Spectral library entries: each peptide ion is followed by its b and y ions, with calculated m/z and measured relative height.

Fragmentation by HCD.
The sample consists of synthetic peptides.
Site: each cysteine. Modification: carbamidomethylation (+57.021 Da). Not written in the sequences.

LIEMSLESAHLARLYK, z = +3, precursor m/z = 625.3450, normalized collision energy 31
824.430 | 999 = y14++
759.909 | 350 = y13++
694.388 | 260 = y12++
227.175 | 240 = b2
147.113 | 180 = y1
880.972 | 150 = y15++
1058.611 | 120 = y9
900.541 | 100 = y7
650.398 | 80 = y5
763.482 | 80 = y6
1187.653 | 80 = y10
650.872 | 70 = y11++
816.417 | 70 = b7
356.218 | 60 = b3
529.809 | 60 = y9++
594.330 | 60 = y10++
1387.769 | 40 = y12
310.176 | 30 = y2
579.361 | 30 = y4
971.578 | 30 = y8
450.774 | 20 = y7++
487.258 | 20 = b4
687.375 | 20 = b6
726.387 | 20 = b13++

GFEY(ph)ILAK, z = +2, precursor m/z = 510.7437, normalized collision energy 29
816.390 | 999 = y6
687.348 | 430 = y5
205.097 | 270 = b2
218.150 | 180 = y2
482.233 | 160 = y7++
331.234 | 130 = y3
147.113 | 90 = y1
444.318 | 80 = y4
577.169 | 50 = b4
334.140 | 30 = b3
690.253 | 30 = b5
408.699 | 20 = y6++
803.338 | 10 = b6

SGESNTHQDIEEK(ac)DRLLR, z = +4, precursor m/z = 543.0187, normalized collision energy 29
632.657 | 999 = y15+++
694.679 | 719 = y17+++
675.671 | 460 = y16+++
145.061 | 340 = b2
728.891 | 290 = y11++
664.862 | 200 = y10++
797.421 | 200 = y12++
550.807 | 190 = y8++
565.632 | 180 = y13+++
607.349 | 160 = y9++
531.950 | 150 = y12+++
847.945 | 110 = y13++
274.103 | 100 = b3
486.285 | 100 = y7++
603.646 | 100 = y14+++
175.119 | 90 = y1
279.198 | 70 = y4++
421.764 | 40 = y6++
904.966 | 40 = y14++
948.482 | 40 = y15++
557.388 | 20 = y4

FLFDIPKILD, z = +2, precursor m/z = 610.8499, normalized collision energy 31
585.361 | 999 = y5
698.445 | 759 = y6
261.160 | 739 = b2
960.540 | 569 = y8
813.472 | 220 = y7
523.255 | 110 = b4
247.129 | 100 = y2
1073.624 | 60 = y9
861.487 | 50 = b7
408.228 | 40 = b3
488.308 | 40 = y4

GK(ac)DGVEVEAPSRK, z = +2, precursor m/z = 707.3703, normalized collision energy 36
915.489 | 999 = y8
1186.606 | 699 = y11
558.336 | 669 = y5
786.447 | 599 = y7
687.378 | 569 = y6
228.134 | 519 = b2
1071.579 | 500 = y10
487.299 | 480 = y4
343.161 | 350 = b3
1014.558 | 160 = y9
400.183 | 110 = b4
499.251 | 60 = b5
628.294 | 40 = b6
147.113 | 30 = y1
536.293 | 30 = y10++
303.214 | 20 = y2
464.225 | 20 = b9++

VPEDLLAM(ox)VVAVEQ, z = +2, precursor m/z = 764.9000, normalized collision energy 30
147.076 | 999 = y1
984.507 | 830 = b9
885.439 | 700 = b8
276.119 | 480 = y2
1154.613 | 324 = b11
1083.575 | 272 = b10
738.403 | 182 = b7
667.366 | 156 = b6
375.187 | 130 = y3
446.225 | 117 = y4
554.282 | 91 = b5
1253.681 | 52 = b12
441.198 | 26 = b4

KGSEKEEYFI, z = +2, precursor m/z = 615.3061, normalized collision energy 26
549.759 | 999 = b9++
279.170 | 539 = y2
951.442 | 340 = b8
476.225 | 220 = b8++
788.378 | 160 = b7
1101.510 | 140 = y9
132.102 | 120 = y1
1098.510 | 110 = b9
186.124 | 70 = b2
402.198 | 70 = b4
530.293 | 70 = b5
659.336 | 50 = b6
442.234 | 30 = y3
394.693 | 20 = b7++
828.414 | 20 = y6
1044.488 | 20 = y8
273.156 | 10 = b3

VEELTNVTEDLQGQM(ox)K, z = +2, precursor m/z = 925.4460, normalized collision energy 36
229.118 | 999 = b2
358.161 | 699 = b3
479.228 | 470 = y4
1065.488 | 370 = y9
294.148 | 220 = y2
720.371 | 190 = y6
835.398 | 150 = y7
607.287 | 130 = y5
964.440 | 100 = y8
1164.557 | 80 = y10
1278.599 | 80 = y11
1379.647 | 70 = y12
422.207 | 60 = y3
471.245 | 60 = b4
686.336 | 60 = b6
785.404 | 60 = b7
572.293 | 50 = b5
147.113 | 40 = y1
886.452 | 10 = b8

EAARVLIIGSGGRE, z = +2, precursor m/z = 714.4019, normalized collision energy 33
649.881 | 999 = y13++
640.875 | 210 = b13++
640.378 | 130 = b6
675.342 | 130 = y7
753.462 | 130 = b7
788.426 | 110 = y8
866.546 | 110 = b8
1000.579 | 110 = y10
562.258 | 100 = y6
901.510 | 100 = y9
428.225 | 80 = b4
272.124 | 60 = b3
361.183 | 40 = y3
923.567 | 40 = b9
148.060 | 30 = y1
201.087 | 30 = b2
527.294 | 30 = b5
1124.642 | 30 = b12
418.204 | 20 = y4
505.237 | 20 = y5
614.362 | 20 = y12++
1067.621 | 20 = b11

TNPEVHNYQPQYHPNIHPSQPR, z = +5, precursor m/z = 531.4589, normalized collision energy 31
584.315 | 999 = y5
785.897 | 829 = y13++
292.661 | 669 = y5++
523.281 | 599 = y9++
216.098 | 559 = b2
524.267 | 529 = y13+++
1045.554 | 290 = y9
487.262 | 250 = y4
591.810 | 200 = y10++
673.342 | 190 = y11++
705.009 | 160 = y17+++
721.374 | 130 = y6
272.172 | 90 = y2
400.230 | 80 = y3
737.371 | 80 = y12++
175.119 | 70 = y1
659.322 | 70 = y16+++
931.458 | 60 = y15++
361.191 | 50 = y6++
738.031 | 50 = y18+++
988.480 | 50 = y16++
834.458 | 40 = y7
948.501 | 40 = y8
349.189 | 30 = y9+++
1182.613 | 30 = y10
244.135 | 20 = y4++
313.151 | 20 = b3
394.876 | 20 = y10+++
449.230 | 20 = y11+++
474.754 | 20 = y8++
541.262 | 20 = b5
621.308 | 20 = y15+++
813.396 | 20 = y20+++
1345.676 | 20 = y11
417.733 | 10 = y7++

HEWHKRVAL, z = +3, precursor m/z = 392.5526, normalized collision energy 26
586.404 | 999 = y5
132.102 | 450 = y1
519.796 | 430 = y8++
522.778 | 400 = b8++
458.309 | 380 = y4
267.109 | 320 = b2
455.275 | 230 = y7++
295.627 | 210 = b4++
362.235 | 210 = y6++
359.675 | 180 = b5++
453.188 | 120 = b3
487.259 | 110 = b7++
437.725 | 100 = b6++
203.139 | 90 = y2
293.705 | 80 = y5++
723.462 | 80 = y6
590.247 | 40 = b4

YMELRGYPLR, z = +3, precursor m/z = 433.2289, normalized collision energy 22
502.288 | 999 = y8++
567.808 | 779 = y9++
437.767 | 130 = y7++
295.111 | 50 = b2
385.256 | 50 = y3
175.119 | 20 = y1
381.224 | 20 = y6++
193.132 | 10 = y3++
605.341 | 10 = y5

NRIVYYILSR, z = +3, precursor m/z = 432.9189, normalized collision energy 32
375.235 | 999 = y3
646.367 | 719 = b5
488.319 | 669 = y4
483.304 | 549 = b4
809.430 | 400 = b6
651.382 | 340 = y5
175.119 | 270 = y1
262.151 | 260 = y2
384.235 | 190 = b3
271.151 | 150 = b2
814.446 | 80 = y6
922.515 | 40 = b7
242.156 | 20 = b4++
244.663 | 20 = y4++
405.219 | 10 = b6++

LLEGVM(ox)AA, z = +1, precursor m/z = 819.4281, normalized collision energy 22
730.380 | 999 = b7
308.127 | 589 = y3
659.343 | 589 = b6
593.260 | 559 = y6
512.308 | 460 = b5
464.217 | 250 = y5
706.344 | 80 = y7
407.196 | 60 = y4
413.239 | 50 = b4